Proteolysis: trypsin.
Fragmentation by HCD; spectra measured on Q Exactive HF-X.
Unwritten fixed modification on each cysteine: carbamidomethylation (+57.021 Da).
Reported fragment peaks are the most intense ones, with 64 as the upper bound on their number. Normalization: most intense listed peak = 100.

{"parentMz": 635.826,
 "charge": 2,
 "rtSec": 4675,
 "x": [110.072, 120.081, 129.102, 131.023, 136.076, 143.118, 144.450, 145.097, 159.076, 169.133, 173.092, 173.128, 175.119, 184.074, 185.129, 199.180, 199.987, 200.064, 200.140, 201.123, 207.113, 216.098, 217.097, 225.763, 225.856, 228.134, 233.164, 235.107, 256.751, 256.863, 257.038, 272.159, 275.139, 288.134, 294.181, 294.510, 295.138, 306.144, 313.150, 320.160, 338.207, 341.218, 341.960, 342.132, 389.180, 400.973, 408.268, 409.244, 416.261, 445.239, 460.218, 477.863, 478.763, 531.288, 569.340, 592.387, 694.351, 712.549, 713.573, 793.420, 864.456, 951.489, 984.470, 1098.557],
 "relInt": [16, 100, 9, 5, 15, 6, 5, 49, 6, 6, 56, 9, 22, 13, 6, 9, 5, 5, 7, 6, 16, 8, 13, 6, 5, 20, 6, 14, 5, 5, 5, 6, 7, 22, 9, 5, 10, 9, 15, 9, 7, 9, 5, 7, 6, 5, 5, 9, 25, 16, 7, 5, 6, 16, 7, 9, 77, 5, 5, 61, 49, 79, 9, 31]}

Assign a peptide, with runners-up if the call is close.
TAFSAVYDQIR
Match confidence: 99%

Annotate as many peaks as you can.
120.081 -> imm F, 136.076 -> imm Y, 145.097 -> a2, 159.076 -> SA internal, 173.092 -> b2, 175.119 -> y1, 207.113 -> FS-CO internal, 217.097 -> FS-H2O internal, 235.107 -> FS internal, 288.134 -> AFS-H2O internal, 306.144 -> AFS internal, 320.160 -> b3, 389.180 -> b4-H2O, 416.261 -> y3, 460.218 -> b5-H2O, 531.288 -> y4, 694.351 -> y5, 793.420 -> y6, 864.456 -> y7, 951.489 -> y8, 1098.557 -> y9